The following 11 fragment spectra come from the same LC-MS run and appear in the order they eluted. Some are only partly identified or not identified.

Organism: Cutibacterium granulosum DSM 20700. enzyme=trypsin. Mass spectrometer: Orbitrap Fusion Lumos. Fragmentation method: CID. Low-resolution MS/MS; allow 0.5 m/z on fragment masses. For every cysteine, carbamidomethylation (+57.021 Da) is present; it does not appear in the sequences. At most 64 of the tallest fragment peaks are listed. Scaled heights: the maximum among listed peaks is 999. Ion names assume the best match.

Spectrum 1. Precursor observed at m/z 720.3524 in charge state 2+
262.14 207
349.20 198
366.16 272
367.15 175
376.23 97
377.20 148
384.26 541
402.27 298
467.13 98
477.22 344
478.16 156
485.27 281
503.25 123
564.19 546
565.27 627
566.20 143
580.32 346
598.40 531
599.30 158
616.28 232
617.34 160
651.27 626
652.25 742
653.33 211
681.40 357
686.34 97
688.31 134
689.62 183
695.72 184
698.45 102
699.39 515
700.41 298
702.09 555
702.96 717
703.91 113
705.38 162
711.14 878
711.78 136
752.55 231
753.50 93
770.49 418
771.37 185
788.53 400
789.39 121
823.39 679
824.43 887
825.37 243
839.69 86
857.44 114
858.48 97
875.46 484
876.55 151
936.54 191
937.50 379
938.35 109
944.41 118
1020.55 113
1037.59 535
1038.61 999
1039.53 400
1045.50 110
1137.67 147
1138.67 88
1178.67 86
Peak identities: {"262.14": "y2 +DK", "377.20": "y3 +N[+0.9840]", "565.27": "y5 +ST", "652.25": "y6 +S", "824.43": "y8 +TA", "937.50": "y9 +L", "1038.61": "y10 +T", "1137.67": "y11 +V", "402.27": "b5", "503.25": "b6 +T", "616.28": "b7 +L", "788.53": "b9 +TA", "875.46": "b10 +S", "1178.67": "b13 +STN[+0.9840]", "705.38": "y7-H2O", "1020.55": "y10-H2O", "384.26": "b5-H2O", "485.27": "b6-H2O", "598.40": "b7-H2O", "699.39": "b8-H2O", "770.49": "b9-H2O", "857.44": "b10-H2O", "1045.50": "b12-H2O", "711.14": "precursor-H2O 2+", "566.20": "y5 isotope", "599.30": "b7-H2O isotope", "653.33": "y6 isotope", "700.41": "b8-H2O isotope", "771.37": "b9-H2O isotope", "789.39": "b9 isotope", "825.37": "y8 isotope", "876.55": "b10 isotope", "938.35": "y9 isotope", "1039.53": "y10 isotope", "1138.67": "y11 isotope"}
Assignment: GGTSVTLTASSTN[+0.9840]DK [very likely, 95%]
Modifications: deamidation on N13
Intensity explained: 60%
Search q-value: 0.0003
Order taken from the database: G1-S4, T8-A9, S11-T12, D14-K15

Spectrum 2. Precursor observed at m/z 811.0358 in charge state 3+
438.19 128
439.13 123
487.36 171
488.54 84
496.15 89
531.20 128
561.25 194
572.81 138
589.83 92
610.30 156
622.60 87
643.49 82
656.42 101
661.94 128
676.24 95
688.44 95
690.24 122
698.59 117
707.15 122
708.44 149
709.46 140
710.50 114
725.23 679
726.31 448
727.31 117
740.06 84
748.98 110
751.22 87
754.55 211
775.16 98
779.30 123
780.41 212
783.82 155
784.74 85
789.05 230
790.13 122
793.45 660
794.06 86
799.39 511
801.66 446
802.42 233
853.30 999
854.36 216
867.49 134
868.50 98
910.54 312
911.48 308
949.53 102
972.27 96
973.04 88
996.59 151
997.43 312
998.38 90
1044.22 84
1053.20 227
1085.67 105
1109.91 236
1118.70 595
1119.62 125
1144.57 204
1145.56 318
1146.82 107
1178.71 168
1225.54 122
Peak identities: {"487.36": "y4", "910.54": "y7 +MYE", "1144.57": "y9 +PH", "572.81": "y9 2+", "853.30": "y14 2+", "996.59": "y17 2+ +GDD", "438.19": "b4", "610.30": "b6 +GD", "725.23": "b7 +D", "643.49": "b12 2+"}
Assignment: GHNEGDDPSFTQPHMYELINK picked at isotope +2 [toss-up, 60%] or GHN[+0.9840]EGDDPSFTQPHMYELINK picked at isotope +1 [long shot, 15%] or GHNEGDDPSFTQ[+0.9840]PHMYELINK picked at isotope +1 [long shot, 10%] or anything else [long shot, 15%]
The 1 Da shift has two readings: isotope or deamidation.

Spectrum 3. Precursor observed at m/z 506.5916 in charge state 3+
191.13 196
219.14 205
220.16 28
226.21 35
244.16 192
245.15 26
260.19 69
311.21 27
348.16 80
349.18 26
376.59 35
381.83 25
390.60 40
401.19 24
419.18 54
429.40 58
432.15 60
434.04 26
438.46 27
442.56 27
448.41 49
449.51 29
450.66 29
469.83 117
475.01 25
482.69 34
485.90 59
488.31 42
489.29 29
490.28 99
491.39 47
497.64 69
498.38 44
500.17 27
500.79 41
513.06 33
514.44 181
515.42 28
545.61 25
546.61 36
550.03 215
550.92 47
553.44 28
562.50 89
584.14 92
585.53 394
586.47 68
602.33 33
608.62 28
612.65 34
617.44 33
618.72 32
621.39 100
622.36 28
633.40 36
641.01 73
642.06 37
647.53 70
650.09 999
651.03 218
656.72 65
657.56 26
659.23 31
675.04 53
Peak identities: {"621.39": "y5", "514.44": "y9 2+", "550.03": "y10 2+ +A", "585.53": "y11 2+ +A", "650.09": "y12 2+ +E", "219.14": "b2 +AF", "348.16": "b3 +E", "419.18": "b4 +A", "490.28": "b5 +A", "191.13": "a2", "622.36": "y5 isotope"}
Assignment: AFEAAGLHVPEYGR picked at isotope +1 [near certain, 99%]
Modifications: none
Intensity explained: 50%
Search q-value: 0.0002
Order taken from the database: A1-F2, G6-V9, P10-R14

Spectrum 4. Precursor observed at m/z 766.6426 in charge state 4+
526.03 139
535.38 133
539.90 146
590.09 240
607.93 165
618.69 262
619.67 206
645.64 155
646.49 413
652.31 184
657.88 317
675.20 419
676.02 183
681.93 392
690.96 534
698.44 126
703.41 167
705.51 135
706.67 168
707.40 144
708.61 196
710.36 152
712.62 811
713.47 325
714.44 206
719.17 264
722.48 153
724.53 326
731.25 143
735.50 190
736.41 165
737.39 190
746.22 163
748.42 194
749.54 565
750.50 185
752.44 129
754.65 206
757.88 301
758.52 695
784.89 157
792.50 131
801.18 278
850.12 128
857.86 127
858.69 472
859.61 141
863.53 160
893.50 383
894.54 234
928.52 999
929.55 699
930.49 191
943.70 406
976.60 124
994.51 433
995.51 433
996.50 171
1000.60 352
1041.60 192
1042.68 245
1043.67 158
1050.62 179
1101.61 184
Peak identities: {"893.50": "y8", "994.51": "y9 +T", "1041.60": "b9", "590.09": "b10 2+ +H", "748.42": "y6-NH3", "712.62": "y20 3+ or b6", "928.52": "b8 or b17 2+", "976.60": "y9-H2O or b18-H2O 2+", "894.54": "y8 isotope"}
Assignment: ILDRVDTDIHGLPATHTNVTGASECLTR picked at isotope +1 [very likely, 85%] or anything else [long shot, 15%]
Modifications: only the fixed ones
Intensity explained: 21%
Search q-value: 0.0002
Order taken from the database: I1-I9, G11-V19, G21-R28

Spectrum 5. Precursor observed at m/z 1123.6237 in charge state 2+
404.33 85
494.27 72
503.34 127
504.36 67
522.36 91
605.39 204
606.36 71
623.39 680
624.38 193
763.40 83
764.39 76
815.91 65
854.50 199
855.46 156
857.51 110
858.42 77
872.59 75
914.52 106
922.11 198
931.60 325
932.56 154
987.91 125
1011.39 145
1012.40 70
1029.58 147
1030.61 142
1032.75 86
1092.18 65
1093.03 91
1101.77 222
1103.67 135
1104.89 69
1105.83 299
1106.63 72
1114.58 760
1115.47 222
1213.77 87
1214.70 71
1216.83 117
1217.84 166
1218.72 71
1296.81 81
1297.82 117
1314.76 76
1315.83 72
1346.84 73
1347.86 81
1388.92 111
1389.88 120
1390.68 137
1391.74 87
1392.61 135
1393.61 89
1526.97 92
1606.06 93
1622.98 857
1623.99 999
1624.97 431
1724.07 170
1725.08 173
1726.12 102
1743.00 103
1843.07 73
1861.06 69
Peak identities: {"404.33": "y4", "503.34": "y5 +V", "763.40": "y7 +FI", "931.60": "y9 +PA", "1032.75": "y10 +T", "1103.67": "y11 +A", "1216.83": "y12 +I", "1388.92": "y14 +GD", "1622.98": "y16 +PH", "1724.07": "y17 +T", "1861.06": "y18 +H", "987.91": "y19 2+ +I", "522.36": "b5", "623.39": "b6 +T", "857.51": "b8 +PH", "914.52": "b9 +G", "1029.58": "b10 +D", "1213.77": "b12 +IA", "1743.00": "b17", "1843.07": "y18-H2O", "605.39": "b6-H2O", "1011.39": "b10-H2O", "494.27": "a5", "1114.58": "precursor-H2O 2+", "624.38": "b6 isotope", "858.42": "b8 isotope", "932.56": "y9 isotope", "1012.40": "b10-H2O isotope", "1214.70": "b12 isotope", "1389.88": "y14 isotope", "1623.99": "y16 isotope", "1725.08": "y17 isotope"}
Assignment: TGIIHTPHGDIATPAFIVVGTK picked at isotope +1 [near certain, 99%]
Modifications: none
Intensity explained: 63%
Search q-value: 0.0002
Order taken from the database: T1-I3, P7-H8, P14-A15, F16-I17, V19-K22

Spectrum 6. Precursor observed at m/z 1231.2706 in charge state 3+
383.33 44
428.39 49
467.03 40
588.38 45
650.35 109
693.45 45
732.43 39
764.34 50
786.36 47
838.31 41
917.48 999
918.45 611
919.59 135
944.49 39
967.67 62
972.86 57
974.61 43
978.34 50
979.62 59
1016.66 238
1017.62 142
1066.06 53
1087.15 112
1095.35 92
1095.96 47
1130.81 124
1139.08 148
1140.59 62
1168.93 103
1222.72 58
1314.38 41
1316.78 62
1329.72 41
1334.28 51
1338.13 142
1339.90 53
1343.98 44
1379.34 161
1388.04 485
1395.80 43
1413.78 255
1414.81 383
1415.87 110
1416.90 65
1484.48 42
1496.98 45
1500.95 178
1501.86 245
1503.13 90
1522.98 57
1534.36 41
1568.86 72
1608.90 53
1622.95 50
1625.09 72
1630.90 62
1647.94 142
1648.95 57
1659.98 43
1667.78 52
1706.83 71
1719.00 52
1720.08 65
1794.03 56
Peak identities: {"650.35": "y6", "917.48": "y9 +PGI", "1016.66": "y10 +V", "1316.78": "y13 +SNV", "1413.78": "y14 +P", "1500.95": "y15 +S", "1647.94": "y16 +F", "1719.00": "y17 +A", "1095.96": "b19 2+", "1338.13": "b24 2+", "1388.04": "b25 2+ +V", "1395.80": "y14-H2O", "1630.90": "y16-NH3", "1534.36": "y29-H2O 2+", "588.38": "b5-H2O", "1087.15": "b19-H2O 2+", "1130.81": "b20-H2O 2+", "1222.72": "b22-H2O 2+", "1017.62": "y10 isotope", "1648.95": "y16 isotope", "1720.08": "y17 isotope"}
Assignment: FTLN[+0.9840]ENPTNHYAQIEQAAFSPSNVVPGIGFSPDK picked at isotope +1 [long shot, 35%] or FTLNEN[+0.9840]PTNHYAQIEQAAFSPSNVVPGIGFSPDK picked at isotope +1 [long shot, 25%] or FTLNENPTNHYAQIEQAAFSPSNVVPGIGFSPDK picked at isotope +2 [long shot, 15%] or FTLNENPTN[+0.9840]HYAQIEQAAFSPSNVVPGIGFSPDK picked at isotope +1 [long shot, 5%] or anything else [long shot, 20%]
The 1 Da shift has two readings: isotope or deamidation.

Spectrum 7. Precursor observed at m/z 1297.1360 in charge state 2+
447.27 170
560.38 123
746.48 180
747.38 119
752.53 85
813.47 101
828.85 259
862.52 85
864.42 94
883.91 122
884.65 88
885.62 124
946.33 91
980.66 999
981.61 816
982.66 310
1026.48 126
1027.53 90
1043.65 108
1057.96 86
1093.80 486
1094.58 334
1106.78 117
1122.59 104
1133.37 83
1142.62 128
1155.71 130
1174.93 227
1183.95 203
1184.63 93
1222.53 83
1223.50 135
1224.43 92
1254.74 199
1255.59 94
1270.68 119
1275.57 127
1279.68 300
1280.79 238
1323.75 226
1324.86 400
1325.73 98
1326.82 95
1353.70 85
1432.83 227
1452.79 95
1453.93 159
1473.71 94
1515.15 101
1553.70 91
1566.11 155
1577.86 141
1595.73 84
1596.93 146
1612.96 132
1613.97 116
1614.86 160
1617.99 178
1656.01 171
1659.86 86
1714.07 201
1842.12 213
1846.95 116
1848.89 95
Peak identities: {"560.38": "y6", "746.48": "y7 +W", "980.66": "y9 +PH", "1093.80": "y10 +L", "1323.75": "y12 +TE", "1452.79": "y13 +E", "1566.11": "y14 +L", "1174.93": "y21 2+", "1223.50": "y22 2+ +P", "752.53": "b7", "1612.96": "b14", "1846.95": "b16 +PH", "862.52": "b8-H2O", "1122.59": "b10-H2O", "1353.70": "b12-NH3", "1595.73": "b14-NH3", "447.27": "y5 or b4-H2O", "1613.97": "b14 isotope"}
Assignment: FPYGTGEQFLETELPHWLGSGAR picked at isotope +1 [near certain, 98%]
Modifications: none
Intensity explained: 32%
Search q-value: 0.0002
Order taken from the database: Y3-E7, Q8-F9, T12-E13, P15-H16, L18-R23

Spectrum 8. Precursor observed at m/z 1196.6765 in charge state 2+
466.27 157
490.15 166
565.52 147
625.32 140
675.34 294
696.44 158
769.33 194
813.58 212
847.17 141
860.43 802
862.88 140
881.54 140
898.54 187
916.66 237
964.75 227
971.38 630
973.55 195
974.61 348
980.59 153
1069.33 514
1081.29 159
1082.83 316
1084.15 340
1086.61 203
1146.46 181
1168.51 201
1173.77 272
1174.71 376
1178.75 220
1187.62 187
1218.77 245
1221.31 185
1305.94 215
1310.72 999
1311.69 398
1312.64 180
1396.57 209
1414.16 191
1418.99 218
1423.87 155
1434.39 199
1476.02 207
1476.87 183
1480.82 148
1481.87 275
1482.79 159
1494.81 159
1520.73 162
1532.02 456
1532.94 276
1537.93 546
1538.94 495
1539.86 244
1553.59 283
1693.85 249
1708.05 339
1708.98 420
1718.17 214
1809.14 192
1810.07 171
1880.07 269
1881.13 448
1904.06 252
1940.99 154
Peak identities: {"675.34": "y5", "860.43": "y7 +GQ", "973.55": "y8 +L", "1086.61": "y9 +L", "1173.77": "y10 +S", "1310.72": "y11 +H", "1423.87": "y12 +L", "1480.82": "y13 +G", "1537.93": "y14 +G", "1708.05": "y16 +GI", "1809.14": "y17 +T", "1880.07": "y18 +A", "1218.77": "b13", "1305.94": "b14 +S", "1418.99": "b15 +L", "1532.02": "b16 +L", "565.52": "b6-H2O", "1311.69": "y11 isotope", "1532.94": "b16 isotope", "1538.94": "y14 isotope", "1708.98": "y16 isotope", "1810.07": "y17 isotope"}
Assignment: LIVSVATGIGGLHSLLGQWDVQK picked at isotope +1 [near certain, 99%]
Modifications: none
Intensity explained: 44%
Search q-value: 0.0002
Order taken from the database: L1-V5, G8-I9, G17-Q18, W19-K23

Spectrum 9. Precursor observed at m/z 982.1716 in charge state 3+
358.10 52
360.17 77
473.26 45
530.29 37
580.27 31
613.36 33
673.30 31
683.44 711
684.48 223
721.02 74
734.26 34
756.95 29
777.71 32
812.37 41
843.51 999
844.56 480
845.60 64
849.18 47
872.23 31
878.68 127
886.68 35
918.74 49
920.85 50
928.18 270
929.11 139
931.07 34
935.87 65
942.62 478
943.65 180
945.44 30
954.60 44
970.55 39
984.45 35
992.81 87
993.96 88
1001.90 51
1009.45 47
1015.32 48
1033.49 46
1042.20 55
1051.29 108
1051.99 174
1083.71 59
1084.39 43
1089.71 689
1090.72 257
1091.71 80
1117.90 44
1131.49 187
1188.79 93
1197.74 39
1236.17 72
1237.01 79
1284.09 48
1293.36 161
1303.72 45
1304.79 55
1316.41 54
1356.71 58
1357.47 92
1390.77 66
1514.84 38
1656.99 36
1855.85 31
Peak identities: {"360.17": "y3 +QGR", "473.26": "y4 +L", "683.44": "y6 +PL", "843.51": "y7 +C", "942.62": "y8 +V", "1089.71": "y9 +F", "1188.79": "y10 +V", "1303.72": "y11 +D", "1390.77": "y12 +S", "931.07": "y16 2+", "984.45": "b9", "1083.71": "b10 +V", "721.02": "b13 2+ +IED", "777.71": "b14 2+ +L", "878.68": "b16 2+ +SD", "928.18": "b17 2+ +V", "1051.29": "b19 2+ +FV", "1131.49": "b20 2+ +C", "1236.17": "b22 2+ +PL", "1356.71": "b24 2+ +LQ", "992.81": "b18-H2O 2+", "1042.20": "b19-H2O 2+", "684.48": "y6 isotope", "844.56": "y7 isotope", "943.65": "y8 isotope", "1090.72": "y9 isotope"}
Assignment: LEYAGVDHVVIEDLSDVFVCPLLQGR picked at isotope +1 [near certain, 99%]
Modifications: only the fixed ones
Intensity explained: 72%
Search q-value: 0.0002
Order taken from the database: L1-V9, I11-D13, P21-L22, G25-R26

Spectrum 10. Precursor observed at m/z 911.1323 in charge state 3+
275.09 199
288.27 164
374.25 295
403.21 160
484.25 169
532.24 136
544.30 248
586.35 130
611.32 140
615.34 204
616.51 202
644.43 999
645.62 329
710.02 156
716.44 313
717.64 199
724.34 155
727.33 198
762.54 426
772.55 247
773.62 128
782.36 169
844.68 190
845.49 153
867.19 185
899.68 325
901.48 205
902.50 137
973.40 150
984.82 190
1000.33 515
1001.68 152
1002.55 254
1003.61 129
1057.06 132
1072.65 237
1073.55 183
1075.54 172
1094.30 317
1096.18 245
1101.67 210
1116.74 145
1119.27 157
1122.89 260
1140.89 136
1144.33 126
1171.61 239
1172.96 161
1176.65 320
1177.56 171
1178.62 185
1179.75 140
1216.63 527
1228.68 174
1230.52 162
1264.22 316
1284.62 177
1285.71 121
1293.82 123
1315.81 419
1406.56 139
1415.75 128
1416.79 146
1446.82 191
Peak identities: {"275.09": "y3 +AGK", "374.25": "y4 +V", "544.30": "y6 +GL", "615.34": "y7 +A", "762.54": "y8 +F", "899.68": "y9 +H", "1101.67": "y11 +MA", "1216.63": "y12 +D", "1315.81": "y13 +V", "1446.82": "y14 +M", "288.27": "b2 +MR", "716.44": "b6", "1001.68": "b9 +EVG", "1072.65": "b10 +A", "1171.61": "b11 +V", "586.35": "b11 2+", "1284.62": "b12 +L", "1415.75": "b13 +M", "1094.30": "b20 2+", "1122.89": "b21 2+ +G", "1228.68": "b23 2+ +LV", "1264.22": "b24 2+ +A", "1073.55": "b10 isotope", "1285.71": "b12 isotope"}
Assignment: MREIADEVGAVLMVDMAHFAGLVAGK picked at isotope +1 [near certain, 99%]
Modifications: none
Intensity explained: 42%
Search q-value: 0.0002
Order taken from the database: M1-R2, E3-D6, E7-G9, M16-A17, G25-K26

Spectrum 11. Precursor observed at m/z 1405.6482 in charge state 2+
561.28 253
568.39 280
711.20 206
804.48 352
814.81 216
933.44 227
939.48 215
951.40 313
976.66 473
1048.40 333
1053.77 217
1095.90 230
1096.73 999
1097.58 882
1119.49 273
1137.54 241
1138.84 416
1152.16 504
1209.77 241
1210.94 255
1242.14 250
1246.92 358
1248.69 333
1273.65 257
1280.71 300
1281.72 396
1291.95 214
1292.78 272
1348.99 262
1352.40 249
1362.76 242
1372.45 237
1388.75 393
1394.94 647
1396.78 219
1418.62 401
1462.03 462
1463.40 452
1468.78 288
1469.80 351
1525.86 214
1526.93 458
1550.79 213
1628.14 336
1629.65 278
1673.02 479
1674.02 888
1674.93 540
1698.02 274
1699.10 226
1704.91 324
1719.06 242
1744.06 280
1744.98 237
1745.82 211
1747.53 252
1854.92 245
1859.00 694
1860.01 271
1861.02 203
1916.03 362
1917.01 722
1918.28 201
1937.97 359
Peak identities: {"561.28": "y5", "804.48": "y8 +SGV", "1096.73": "y10 +YE", "1209.77": "y11 +I", "1280.71": "y12 +A", "1394.94": "y13 +N", "1525.86": "y14 +M", "1673.02": "y15 +F", "1744.06": "y16 +A", "1859.00": "y17 +N[+0.9840]", "1916.03": "y18 +G", "951.40": "b8", "1137.54": "b10 +N[+0.9840]A", "1048.40": "b9-H2O", "1119.49": "b10-H2O", "933.44": "b8-H2O or y9", "1097.58": "y10 isotope", "1744.98": "y16 isotope", "1860.01": "y17 isotope"}
Assignment: GTYFFDYGN[+0.9840]AFMNAIYESGVTEIAK picked at isotope +1 [likely, 80%] or GTYFFDYGNAFMN[+0.9840]AIYESGVTEIAK picked at isotope +1 [long shot, 5%]